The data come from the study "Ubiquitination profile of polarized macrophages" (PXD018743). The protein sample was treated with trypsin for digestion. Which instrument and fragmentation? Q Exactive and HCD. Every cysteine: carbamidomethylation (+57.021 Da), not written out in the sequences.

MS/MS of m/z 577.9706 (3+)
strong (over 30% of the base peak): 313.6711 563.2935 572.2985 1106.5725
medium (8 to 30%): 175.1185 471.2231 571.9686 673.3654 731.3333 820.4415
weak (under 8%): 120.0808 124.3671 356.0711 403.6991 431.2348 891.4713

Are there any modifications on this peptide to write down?
Yes, it bears a diglycine remnant of ubiquitin on K10.

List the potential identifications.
{"TRRPDNTAFK(gg)QQR": 0.99}

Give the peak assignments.
175.1185 (y1), 431.2348 (y3), 673.3654 (y4), 820.4415 (y5), 891.4713 (y6), 1106.5725 (y8), 313.6711 (b5^2+), 571.9686 (precursor-H2O^3+), 572.2985 (precursor-NH3^3+), 120.0808 (imm F)

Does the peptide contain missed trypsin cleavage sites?
Missed after R2; count 1.

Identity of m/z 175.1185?
Peak m/z 175.1185 -> y1: the last residue (R), charge 1+.

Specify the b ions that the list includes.
b5.

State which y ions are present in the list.
y1, y3, y4, y5, y6 and y8.